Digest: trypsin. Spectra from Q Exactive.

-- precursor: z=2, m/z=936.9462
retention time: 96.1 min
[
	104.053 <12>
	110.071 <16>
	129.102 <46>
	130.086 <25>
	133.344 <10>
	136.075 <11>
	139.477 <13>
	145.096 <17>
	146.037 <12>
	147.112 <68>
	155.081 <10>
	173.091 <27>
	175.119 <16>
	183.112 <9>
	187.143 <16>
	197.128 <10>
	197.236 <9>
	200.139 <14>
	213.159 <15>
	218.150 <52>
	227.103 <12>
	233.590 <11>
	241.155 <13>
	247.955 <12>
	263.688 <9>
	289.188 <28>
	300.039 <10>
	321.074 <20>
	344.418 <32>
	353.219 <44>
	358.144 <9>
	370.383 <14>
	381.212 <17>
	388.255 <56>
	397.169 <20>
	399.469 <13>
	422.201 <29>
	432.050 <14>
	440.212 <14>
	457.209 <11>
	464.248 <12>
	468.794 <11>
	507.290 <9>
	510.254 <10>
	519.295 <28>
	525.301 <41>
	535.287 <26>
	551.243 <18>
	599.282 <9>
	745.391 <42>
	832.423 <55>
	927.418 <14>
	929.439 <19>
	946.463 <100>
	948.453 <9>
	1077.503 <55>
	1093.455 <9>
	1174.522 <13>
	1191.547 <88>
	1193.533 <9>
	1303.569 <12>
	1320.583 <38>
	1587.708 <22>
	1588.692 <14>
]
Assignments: {"y1 +K": 147.112, "y2 +A": 218.150, "y3 +A": 289.188, "y4 +V": 388.255, "y5 +M": 519.295, "y7 +PE": 745.391, "y8 +S": 832.423, "y9 +N": 946.463, "y10 +M": 1077.503, "y11 +N": 1191.547, "y12 +E": 1320.583, "y15 +D(-18.01)GL": 1587.708, "b2 +AT": 173.091, "b5 +ID(-18.01)G": 440.212, "b9": 927.418, "y1-H2O": 129.102, "y1-NH3": 130.086, "y2-H2O": 200.139, "y9-NH3": 929.439, "y11-NH3": 1174.522, "y12-NH3": 1303.569, "b2-H2O": 155.081, "b5-H2O": 422.201, "b6-H2O": 535.287, "a2": 145.096, "internal PE": 227.103, "internal PEM": 358.144, "internal ID(-18.01)GL": 381.212, "internal D(-18.01)GLE": 397.169, "internal PEMV": 457.209, "internal PEMVAA": 599.282, "immonium M": 104.053}
Best match: ATID(-18.01)GLENMNSPEMVAAK
ID confidence: fairly confident
Chemical formula: C78H129N21O28S2; Precursor mass error: +1.1 ppm; Bond coverage: 14 of 17; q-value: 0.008; Protein: Small ribosomal subunit protein uS5 (rpsE, P0A7W3); Location: 139-156; Residues whose order the peaks leave open: A1-T2, D4-G5, P12-E13